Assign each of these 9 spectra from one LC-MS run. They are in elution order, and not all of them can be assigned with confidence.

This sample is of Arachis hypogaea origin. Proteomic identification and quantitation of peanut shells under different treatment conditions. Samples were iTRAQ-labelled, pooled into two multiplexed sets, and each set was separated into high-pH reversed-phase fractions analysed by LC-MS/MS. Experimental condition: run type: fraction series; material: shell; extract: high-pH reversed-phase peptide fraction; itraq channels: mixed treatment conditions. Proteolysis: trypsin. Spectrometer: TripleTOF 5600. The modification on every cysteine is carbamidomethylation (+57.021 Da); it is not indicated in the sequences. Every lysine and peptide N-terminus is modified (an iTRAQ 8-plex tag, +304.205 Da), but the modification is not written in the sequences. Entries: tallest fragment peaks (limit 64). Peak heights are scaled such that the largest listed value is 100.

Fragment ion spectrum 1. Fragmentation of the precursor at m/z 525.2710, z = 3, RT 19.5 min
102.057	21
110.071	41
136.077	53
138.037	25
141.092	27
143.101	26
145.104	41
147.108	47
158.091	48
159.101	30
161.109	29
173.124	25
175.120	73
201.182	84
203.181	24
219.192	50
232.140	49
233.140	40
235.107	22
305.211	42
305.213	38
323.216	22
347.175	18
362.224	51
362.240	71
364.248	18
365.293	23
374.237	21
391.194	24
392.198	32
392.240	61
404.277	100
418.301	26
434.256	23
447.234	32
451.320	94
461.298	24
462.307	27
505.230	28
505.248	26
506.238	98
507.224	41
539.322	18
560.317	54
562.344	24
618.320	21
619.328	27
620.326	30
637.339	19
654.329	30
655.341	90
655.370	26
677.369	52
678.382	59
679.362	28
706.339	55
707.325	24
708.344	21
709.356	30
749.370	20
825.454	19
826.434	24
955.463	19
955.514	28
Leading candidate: GVTDFELGTDGR picked at isotope +3
Confidence: confident
Modifications: only the fixed ones
Share of listed intensity explained: 20%
Cleavages seen: 8 of 11
Residues whose order the peaks leave open: F5-E6, G8-D10
Assigned peaks:
ion	m/z
y1 +R	175.120
y2 +G	232.140
y5 +GTD	505.230
y6 +L	618.320
b1 +G	362.240
b2 +V	461.298
b3 +T	562.344
b4 +D	677.369
y1-NH3	158.091
cleaved tag	305.211
y6 isotope	619.328
y6 2nd isotope	620.326

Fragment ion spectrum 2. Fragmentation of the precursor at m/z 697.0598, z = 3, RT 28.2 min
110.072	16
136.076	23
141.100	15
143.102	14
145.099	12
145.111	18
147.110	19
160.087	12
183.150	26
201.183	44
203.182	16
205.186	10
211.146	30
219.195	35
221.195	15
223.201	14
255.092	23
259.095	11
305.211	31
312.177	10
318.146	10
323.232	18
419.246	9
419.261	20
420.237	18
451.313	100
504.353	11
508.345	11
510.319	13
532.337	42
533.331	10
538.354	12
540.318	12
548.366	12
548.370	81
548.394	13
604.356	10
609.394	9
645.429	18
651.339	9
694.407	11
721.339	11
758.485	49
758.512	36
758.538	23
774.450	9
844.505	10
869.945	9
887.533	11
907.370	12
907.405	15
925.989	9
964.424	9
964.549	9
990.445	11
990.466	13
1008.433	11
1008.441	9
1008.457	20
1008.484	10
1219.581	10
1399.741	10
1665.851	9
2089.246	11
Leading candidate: N(deam)GEDADTPLLPLPK
Confidence: confident
Modifications: deamidation on N1
Share of listed intensity explained: 27%
Cleavages seen: 7 of 13
Residues whose order the peaks leave open: G2-D4, A5-D6, P8-L10, P11-L12
Assigned peaks:
ion	m/z
y1 +K	451.313
y2 +P	548.370
y4 +PL	758.512
b1 +N(deam)	420.237
b4 +GED	721.339
b6 +AD	907.405
b7 +T	1008.441
b7-H2O	990.445
cleaved tag	305.211

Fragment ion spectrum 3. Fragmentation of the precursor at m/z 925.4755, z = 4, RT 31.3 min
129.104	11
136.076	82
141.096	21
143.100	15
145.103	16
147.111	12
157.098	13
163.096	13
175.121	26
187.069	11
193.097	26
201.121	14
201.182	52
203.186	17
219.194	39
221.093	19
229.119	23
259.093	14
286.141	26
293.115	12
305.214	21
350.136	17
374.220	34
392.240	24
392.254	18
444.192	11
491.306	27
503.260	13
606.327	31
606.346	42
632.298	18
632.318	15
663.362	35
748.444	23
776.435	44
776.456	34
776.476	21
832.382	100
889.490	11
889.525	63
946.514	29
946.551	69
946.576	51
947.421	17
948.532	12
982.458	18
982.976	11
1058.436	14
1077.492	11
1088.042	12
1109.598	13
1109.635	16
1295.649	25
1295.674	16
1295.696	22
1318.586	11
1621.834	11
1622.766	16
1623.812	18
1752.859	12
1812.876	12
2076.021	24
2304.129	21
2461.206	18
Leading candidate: SVN(deam)GLLGYEGVEVINPEGGKEDAEEEAQR picked at isotope +1
Confidence: probable
Modifications: deamidation on N3
Share of listed intensity explained: 58%
Cleavages seen: 19 of 28
Residues whose order the peaks leave open: E9-G10, I14-E17, G18-E21, A23-E24, A27-Q28
Assigned peaks:
ion	m/z
y1 +R	175.121
y3 +AQ	374.220
y4 +E	503.260
y5 +E	632.298
y7 +AE	832.382
y8 +D	947.421
y12	1622.766
y16	2076.021
y17^2+ +V	1088.042
y18 +E	2304.129
b1 +S	392.240
b2 +V	491.306
b3 +N(deam)	606.346
b4 +G	663.362
b5 +L	776.456
b6 +L	889.525
b7 +G	946.551
b8 +Y	1109.598
b10 +EG	1295.674
y9-H2O	1058.436
int GV-CO	129.104
int GV	157.098
int EG	187.069
int GY-CO	193.097
int GY	221.093
int VE	229.119
int EE	259.093
int N(deam)GL	286.141
int YE	293.115
int GYE	350.136
Imm-Y	136.076
cleaved tag	305.214

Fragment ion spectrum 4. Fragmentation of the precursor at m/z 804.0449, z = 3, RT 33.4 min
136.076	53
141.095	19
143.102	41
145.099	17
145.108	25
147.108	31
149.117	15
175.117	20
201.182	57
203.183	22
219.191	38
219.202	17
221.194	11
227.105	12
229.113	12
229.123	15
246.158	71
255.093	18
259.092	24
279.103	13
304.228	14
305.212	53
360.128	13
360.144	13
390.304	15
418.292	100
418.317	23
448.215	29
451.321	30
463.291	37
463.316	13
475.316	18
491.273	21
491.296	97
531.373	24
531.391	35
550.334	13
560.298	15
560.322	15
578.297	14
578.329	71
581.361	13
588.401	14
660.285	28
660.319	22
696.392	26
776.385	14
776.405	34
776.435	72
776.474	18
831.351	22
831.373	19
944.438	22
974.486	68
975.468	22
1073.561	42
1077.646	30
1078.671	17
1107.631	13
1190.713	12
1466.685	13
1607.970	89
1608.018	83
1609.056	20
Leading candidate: IYDYDVYNDLGNPDSN(deam)AR picked at isotope +1
Confidence: likely
Not ruled out: IYDYDVYN(deam)DLGNPDSN(deam)AR (unlikely)
Either deamidation, or the instrument picked a heavier isotope.
Assigned peaks for the leading candidate:
ion	m/z
y1 +R	175.117
y2 +A	246.158
y4 +SN(deam)	448.215
y6 +PD	660.285
y8 +GN	831.351
y9 +L	944.438
b1 +I	418.292
b2 +Y	581.361
b3 +D	696.392
b5 +YD	974.486
b6 +V	1073.561
a1	390.304
Imm-Y	136.076
cleaved tag	305.212

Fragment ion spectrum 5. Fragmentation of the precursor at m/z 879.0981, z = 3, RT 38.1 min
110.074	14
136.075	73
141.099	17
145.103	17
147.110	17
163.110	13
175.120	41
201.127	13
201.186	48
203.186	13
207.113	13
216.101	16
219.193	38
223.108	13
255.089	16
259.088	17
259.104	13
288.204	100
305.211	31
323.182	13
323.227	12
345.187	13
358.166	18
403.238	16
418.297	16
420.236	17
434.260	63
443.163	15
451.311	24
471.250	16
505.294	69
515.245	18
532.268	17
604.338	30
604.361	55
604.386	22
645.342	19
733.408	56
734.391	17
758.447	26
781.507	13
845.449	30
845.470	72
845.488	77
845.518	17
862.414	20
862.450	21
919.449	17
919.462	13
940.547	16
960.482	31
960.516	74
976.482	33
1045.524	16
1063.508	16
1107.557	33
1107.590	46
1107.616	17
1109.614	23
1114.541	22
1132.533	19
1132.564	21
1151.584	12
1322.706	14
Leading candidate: EAVEEGGSSYSQFN(deam)SLIEDLR
Confidence: confident
Modifications: deamidation on N14
Share of listed intensity explained: 49%
Cleavages seen: 16 of 20
Residues whose order the peaks leave open: S9-Q12, E18-D19
Assigned peaks:
ion	m/z
y1 +R	175.120
y2 +L	288.204
y4 +ED	532.268
y5^2+ +I	323.182
y6 +L	758.447
y7 +S	845.470
y8 +N(deam)	960.516
y9 +F	1107.557
b1 +E	434.260
b2 +A	505.294
b3 +V	604.361
b4 +E	733.408
b5 +E	862.450
b6 +G	919.462
b7 +G	976.482
b8 +S	1063.508
y4-NH3	515.245
b8-H2O	1045.524
b9-H2O	1132.533
Imm-Y	136.075
cleaved tag	305.211

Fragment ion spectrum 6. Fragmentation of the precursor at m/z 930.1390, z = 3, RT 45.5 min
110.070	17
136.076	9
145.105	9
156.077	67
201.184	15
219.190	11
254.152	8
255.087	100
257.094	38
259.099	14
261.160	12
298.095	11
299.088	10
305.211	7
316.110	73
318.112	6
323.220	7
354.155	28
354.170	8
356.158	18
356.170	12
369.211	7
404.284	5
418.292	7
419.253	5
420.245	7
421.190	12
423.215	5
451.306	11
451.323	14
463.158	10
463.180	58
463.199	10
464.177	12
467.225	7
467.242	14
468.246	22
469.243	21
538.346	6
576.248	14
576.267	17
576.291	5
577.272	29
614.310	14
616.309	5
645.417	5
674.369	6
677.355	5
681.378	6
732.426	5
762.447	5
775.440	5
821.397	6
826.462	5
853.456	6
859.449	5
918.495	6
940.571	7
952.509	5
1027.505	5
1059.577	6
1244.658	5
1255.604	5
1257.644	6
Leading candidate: DGGLDIYNQLENPNSNSNSK picked at isotope +1
Confidence: unlikely
Not ruled out: DGGLDIYN(deam)QLENPNSNSNSK (unlikely)
Either deamidation, or the instrument picked a heavier isotope.
Assigned peaks for the leading candidate:
ion	m/z
y1 +K	451.323
y2 +S	538.346
y5 +NSN	853.456
y8^2+ +PNS	576.291
b1 +D	420.245
y2-NH3^2+	261.160
Imm-Y	136.076
cleaved tag	305.211

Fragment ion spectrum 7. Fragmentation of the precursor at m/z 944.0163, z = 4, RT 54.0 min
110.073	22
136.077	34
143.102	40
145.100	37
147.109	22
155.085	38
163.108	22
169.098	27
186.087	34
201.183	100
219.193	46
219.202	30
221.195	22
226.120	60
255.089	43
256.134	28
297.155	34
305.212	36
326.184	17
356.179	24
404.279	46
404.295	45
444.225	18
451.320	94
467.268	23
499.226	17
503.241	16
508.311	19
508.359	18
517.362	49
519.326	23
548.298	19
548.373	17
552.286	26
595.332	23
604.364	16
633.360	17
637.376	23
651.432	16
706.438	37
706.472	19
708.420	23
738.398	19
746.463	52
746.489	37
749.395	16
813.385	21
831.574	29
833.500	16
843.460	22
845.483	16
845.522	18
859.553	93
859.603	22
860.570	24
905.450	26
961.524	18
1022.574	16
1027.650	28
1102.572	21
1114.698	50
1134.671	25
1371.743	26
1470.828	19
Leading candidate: VIATGLPASPGAAIGQIVFTADDAEAWHAEGK picked at isotope +1
Confidence: probable
Modifications: only the fixed ones
Share of listed intensity explained: 32%
Cleavages seen: 10 of 31
Residues whose order the peaks leave open: A3-G5, P7-A8, P10-W27, E30-G31
Assigned peaks:
ion	m/z
y1 +K	451.320
y3 +EG	637.376
y4 +A	708.420
y5 +H	845.483
b1 +V	404.279
b2 +I	517.362
b5 +ATG	746.463
b6 +L	859.553
b8 +PA	1027.650
b9 +S	1114.698
int PGA	226.120
int PGAA	297.155
Imm-H	110.073
cleaved tag	305.212

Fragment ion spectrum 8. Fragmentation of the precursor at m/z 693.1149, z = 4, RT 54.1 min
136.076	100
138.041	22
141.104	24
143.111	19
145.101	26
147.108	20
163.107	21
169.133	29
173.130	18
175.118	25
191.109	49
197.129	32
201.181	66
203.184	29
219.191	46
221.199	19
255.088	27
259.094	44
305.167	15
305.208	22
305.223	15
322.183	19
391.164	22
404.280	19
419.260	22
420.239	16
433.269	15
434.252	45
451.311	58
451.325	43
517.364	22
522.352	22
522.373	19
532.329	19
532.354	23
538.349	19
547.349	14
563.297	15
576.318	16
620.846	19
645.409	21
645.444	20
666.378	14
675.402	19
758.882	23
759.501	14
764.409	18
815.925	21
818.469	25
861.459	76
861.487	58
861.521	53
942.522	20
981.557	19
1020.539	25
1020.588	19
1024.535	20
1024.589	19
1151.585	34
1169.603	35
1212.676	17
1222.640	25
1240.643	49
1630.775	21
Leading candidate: VRDETYTAFENIYPVLTEFR picked at isotope +2
Confidence: probable
Modifications: only the fixed ones
Share of listed intensity explained: 28%
Cleavages seen: 10 of 19
Residues whose order the peaks leave open: R2-D3, E4-T7, F9-E10, P14-E18
Assigned peaks:
ion	m/z
y1 +R	175.118
y2 +F	322.183
y7	861.487
y8 +Y	1024.535
y12^2+	764.409
b1 +V	404.280
b3 +RD	675.402
b7	1169.603
b8 +A	1240.643
b10^2+ +FE	758.882
b11 +N	1630.775
y2-NH3	305.167
b7-H2O	1151.585
b8-H2O	1222.640
Imm-Y	136.076
cleaved tag	305.208

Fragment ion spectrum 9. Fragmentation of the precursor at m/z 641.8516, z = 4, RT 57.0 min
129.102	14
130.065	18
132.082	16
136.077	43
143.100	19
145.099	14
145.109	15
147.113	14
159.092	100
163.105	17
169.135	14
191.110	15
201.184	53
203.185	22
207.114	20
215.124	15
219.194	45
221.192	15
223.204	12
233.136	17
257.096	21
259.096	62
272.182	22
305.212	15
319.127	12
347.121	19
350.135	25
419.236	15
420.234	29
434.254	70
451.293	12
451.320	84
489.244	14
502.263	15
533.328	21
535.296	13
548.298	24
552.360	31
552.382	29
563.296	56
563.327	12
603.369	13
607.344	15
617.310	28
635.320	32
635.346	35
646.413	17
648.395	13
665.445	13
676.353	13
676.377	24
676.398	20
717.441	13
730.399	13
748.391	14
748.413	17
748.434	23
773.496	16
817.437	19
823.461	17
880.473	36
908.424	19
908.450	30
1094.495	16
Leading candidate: ENSLCWIAYDLQTLTK picked at isotope +1
Confidence: confident
Modifications: only the fixed ones
Share of listed intensity explained: 35%
Cleavages seen: 8 of 15
Residues whose order the peaks leave open: W6-T13
Assigned peaks:
ion	m/z
y1 +K	451.320
y2 +T	552.360
y3 +L	665.445
b1 +E	434.254
b2 +N	548.298
b3 +S	635.320
b4 +L	748.413
b5 +C	908.450
b3-H2O	617.310
b4-H2O	730.399
a3	607.344
int AYD	350.135
Imm-Y	136.077
Imm-W	159.092
cleaved tag	305.212